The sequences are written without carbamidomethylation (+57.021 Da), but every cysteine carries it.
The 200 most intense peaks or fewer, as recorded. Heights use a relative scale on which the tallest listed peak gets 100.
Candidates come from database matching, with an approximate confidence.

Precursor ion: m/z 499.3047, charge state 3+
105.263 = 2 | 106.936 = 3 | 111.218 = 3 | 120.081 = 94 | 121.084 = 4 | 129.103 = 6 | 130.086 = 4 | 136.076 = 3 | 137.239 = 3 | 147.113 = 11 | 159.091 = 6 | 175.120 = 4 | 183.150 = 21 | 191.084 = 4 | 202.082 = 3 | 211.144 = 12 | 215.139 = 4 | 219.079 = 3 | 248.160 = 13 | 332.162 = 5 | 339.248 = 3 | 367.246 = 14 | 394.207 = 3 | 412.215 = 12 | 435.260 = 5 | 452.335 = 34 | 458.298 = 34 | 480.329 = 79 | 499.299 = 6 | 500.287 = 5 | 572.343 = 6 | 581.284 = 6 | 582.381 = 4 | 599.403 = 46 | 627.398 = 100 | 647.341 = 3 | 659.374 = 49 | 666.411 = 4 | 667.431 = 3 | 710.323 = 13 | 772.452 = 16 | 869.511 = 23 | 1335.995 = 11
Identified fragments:
147.113: y1
248.160: y2
458.298: y4
572.343: y5
659.374: y6
772.452: y7
869.511: y8
435.260: y8++
367.246: b3
480.329: b4
627.398: b5
129.103: y1-H2O
130.086: y1-NH3
175.120: b3-H2O++
339.248: a3
452.335: a4
599.403: a5
183.150: PI-CO internal
202.082: SN internal
211.144: PI internal
215.139: LT internal
120.081: Imm-F
121.084: Imm-F 13C
Peptide call: RPILFPLSNPLTK - secure, 99%
Calculated mass: 1494.8922 Da | Precursor mass error: +0.0 ppm | Share of listed intensity explained: 85% | Cleavages seen: 9 of 12 | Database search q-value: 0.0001 | Neutral mass: 1494.892 Da

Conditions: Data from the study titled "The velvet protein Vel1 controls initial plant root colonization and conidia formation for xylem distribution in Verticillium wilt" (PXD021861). Sample origin: Verticillium dahliae JR2. Experimental condition: strain: JR2; material: mycelium; medium: potato dextrose medium; time: 72 h growth; extract: GFP-Trap affinity pull-down. Digested with trypsin. The spectra were recorded on Q Exactive HF. Peaks come from MaxQuant's processed lists, in which most multiply charged fragments are given as 1+.